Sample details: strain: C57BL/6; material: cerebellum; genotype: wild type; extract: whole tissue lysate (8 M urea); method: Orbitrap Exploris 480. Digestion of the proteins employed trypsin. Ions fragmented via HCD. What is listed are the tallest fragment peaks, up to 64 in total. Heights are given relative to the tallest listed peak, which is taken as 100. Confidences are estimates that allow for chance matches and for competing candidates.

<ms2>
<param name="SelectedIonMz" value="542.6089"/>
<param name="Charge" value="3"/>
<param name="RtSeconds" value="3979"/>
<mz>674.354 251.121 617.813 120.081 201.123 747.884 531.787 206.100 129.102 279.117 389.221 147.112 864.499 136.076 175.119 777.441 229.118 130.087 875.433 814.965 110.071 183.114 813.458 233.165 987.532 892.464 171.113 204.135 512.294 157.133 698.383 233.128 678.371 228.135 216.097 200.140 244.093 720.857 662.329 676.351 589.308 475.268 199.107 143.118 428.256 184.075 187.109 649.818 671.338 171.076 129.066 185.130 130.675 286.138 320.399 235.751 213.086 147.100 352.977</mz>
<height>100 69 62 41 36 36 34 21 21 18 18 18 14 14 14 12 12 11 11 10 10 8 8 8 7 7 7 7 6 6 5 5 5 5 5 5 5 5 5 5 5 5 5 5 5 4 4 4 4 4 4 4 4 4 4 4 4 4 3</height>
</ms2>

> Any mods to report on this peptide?
No.

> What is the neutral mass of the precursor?
Mass (neutral) 1624.805 Da, computed as (m/z − 1.00728) × 3.

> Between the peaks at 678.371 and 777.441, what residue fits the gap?
A difference of 99.070 is observed; it matches valine (V), residue mass 99.068.

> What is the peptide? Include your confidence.
MFLGDAVDVFEARR [99%]

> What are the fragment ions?
120.081 (Imm-F) | 143.118 (internal LG-CO) | 171.113 (internal LG) | 175.119 (y1) | 244.093 (internal GDA) | 251.121 (a2) | 279.117 (b2) | 286.138 (internal LGD) | 389.221 (y6^2+) | 531.787 (y9^2+) | 589.308 (y10^2+) | 617.813 (y11^2+) | 674.354 (y12^2+) | 678.371 (y5) | 747.884 (y13^2+) | 777.441 (y6) | 875.433 (y7-NH3) | 892.464 (y7)

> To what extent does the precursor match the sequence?
The theoretical m/z is 542.6083, which gives an error of +1.0 ppm.

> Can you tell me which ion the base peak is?
m/z 674.354 corresponds to y12^2+, i.e. the last 12 residues (LGDAVDVFEARR), charge 2+.

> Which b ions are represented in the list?
b2.